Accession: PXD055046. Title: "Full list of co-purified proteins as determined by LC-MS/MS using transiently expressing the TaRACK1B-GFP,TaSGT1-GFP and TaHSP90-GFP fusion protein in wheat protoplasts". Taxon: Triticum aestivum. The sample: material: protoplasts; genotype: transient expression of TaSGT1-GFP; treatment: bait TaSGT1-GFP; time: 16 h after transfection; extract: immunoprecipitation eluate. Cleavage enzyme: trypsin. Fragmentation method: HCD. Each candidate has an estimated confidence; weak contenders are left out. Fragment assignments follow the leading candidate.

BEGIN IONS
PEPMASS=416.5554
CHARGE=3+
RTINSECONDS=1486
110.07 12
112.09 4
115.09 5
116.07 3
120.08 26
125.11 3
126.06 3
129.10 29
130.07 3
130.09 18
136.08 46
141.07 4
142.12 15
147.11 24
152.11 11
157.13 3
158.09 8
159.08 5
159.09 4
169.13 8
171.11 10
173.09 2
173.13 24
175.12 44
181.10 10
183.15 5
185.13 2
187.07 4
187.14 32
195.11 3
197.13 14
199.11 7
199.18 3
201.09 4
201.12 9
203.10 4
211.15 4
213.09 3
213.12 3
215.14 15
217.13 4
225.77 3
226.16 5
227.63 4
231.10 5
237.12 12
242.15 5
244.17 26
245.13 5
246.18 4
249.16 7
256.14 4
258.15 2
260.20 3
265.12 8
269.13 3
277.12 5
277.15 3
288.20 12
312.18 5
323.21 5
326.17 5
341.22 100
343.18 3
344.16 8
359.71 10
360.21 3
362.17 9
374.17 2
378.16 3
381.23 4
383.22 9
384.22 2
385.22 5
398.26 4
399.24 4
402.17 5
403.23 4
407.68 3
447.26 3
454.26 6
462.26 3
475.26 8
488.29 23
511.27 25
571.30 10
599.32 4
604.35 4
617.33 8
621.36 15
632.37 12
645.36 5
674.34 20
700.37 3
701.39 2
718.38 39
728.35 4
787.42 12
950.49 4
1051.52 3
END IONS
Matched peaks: 175.12 y1, 312.18 y2, 383.22 y3, 454.26 y4, 227.63 y4 2+, 511.27 y5, 256.14 y5 2+, 674.34 y6, 787.42 y7, 950.49 y8, 1051.52 y9, 197.13 b2, 158.09 y1-NH3, 169.13 a2, 344.16 int PTY-H2O, 362.17 int PTY, 475.26 int PTYL, 110.07 imm(H), 112.09 imm(R-NH3), 136.08 imm(Y)
What it could be:
1) VPTYLYGAAHR (confidence 99%)
Precursor error: -1.2 ppm
Intensity explained: 26%
Bonds covered: 9 of 10
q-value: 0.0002
Observed mass: 1246.644 Da